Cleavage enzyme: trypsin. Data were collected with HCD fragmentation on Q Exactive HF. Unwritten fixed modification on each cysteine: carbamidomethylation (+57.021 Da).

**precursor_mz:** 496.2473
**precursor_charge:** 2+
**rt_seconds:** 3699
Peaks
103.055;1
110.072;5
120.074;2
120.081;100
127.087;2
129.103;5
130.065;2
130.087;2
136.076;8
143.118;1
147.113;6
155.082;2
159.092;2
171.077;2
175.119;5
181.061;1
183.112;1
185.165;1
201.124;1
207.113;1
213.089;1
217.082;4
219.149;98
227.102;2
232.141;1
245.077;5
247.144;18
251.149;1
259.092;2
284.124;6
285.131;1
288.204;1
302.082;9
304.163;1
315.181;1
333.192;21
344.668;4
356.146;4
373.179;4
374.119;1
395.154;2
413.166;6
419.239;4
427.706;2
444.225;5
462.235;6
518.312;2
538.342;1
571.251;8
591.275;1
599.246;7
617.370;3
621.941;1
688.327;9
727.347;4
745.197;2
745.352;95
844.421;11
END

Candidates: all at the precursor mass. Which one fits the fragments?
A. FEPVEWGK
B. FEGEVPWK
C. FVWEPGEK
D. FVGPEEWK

Candidate D: FVGPEEWK. The matched b and y ions number 2 for A, 3 for B, 5 for C and 11 for D.

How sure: firm
Fragment ions:
* 120.081 = immonium F
* 127.087 = int. GP-CO
* 129.103 = y1-H2O+
* 130.087 = y1-NH3+
* 147.113 = y1+
* 155.082 = int. GP
* 159.092 = immonium W
* 219.149 = a2+
* 227.102 = int. PE
* 247.144 = b2+
* 259.092 = int. EE
* 284.124 = int. GPE
* 304.163 = b3+
* 315.181 = y2-H2O+
* 333.192 = y2+
* 344.668 = y5++
* 356.146 = int. PEE
* 373.179 = y6++
* 413.166 = int. GPEE
* 444.225 = y3-H2O+
* 462.235 = y3+
* 591.275 = y4+
* 688.327 = y5+
* 727.347 = y6-H2O+
* 745.352 = y6+
* 844.421 = y7+